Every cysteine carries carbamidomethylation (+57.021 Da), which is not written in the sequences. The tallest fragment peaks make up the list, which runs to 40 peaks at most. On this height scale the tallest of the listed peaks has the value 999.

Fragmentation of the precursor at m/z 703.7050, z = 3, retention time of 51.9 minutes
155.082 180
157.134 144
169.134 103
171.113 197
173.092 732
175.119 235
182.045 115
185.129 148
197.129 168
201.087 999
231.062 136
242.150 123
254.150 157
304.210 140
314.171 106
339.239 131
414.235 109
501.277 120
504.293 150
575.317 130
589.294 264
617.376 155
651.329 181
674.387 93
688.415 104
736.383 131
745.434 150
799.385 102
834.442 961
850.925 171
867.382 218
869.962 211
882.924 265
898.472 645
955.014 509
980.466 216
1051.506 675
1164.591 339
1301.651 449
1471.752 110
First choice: AELGAPVGIHIALYDAVDER
Certainty: 99%
Other contenders: n/a
Chemical formula: C94H149N25O30
Mass error: +1.4 ppm
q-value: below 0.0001
Protein: UDP-N-acetylmuramate--alanine ligase (H16_A3168, Q0K6X8)
Organism: Cupriavidus necator
Observed mass: 2108.093 Da
Interpreted peaks:
155.082 180 ?
157.134 144 internal IA-CO
169.134 103 internal PV-CO
171.113 197 internal LG
173.092 732 a2+
175.119 235 y1+
182.045 115 ?
185.129 148 internal IA
197.129 168 internal PV
201.087 999 b2+
231.062 136 ?
242.150 123 internal LGA
254.150 157 internal PVG
304.210 140 ?
314.171 106 b3+
339.239 131 ?
414.235 109 ?
501.277 120 ?
504.293 150 internal PVGIH
575.317 130 ?
589.294 264 y5+
617.376 155 internal PVGIHI
651.329 181 y11++
674.387 93 ?
688.415 104 ?
736.383 131 y13++
745.434 150 ?
799.385 102 ?
834.442 961 y15++
850.925 171 ?
867.382 218 y7+
869.962 211 y16++
882.924 265 ?
898.472 645 y17++
955.014 509 y18++
980.466 216 y8+
1051.506 675 y9+
1164.591 339 y10+
1301.651 449 y11+
1471.752 110 y13+

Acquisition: Sample: Cupriavidus necator H16. Sample conditions: strain: H16 (DSM 428); genome: GCA_000009285.2; material: whole cells; setting: chemostat steady state; medium: minimal medium, ammonium limitation (fructose carbon source); dilution rate: 0.25 per hour. Proteolysis: trypsin. Instrument and fragmentation method: Q Exactive HF, HCD.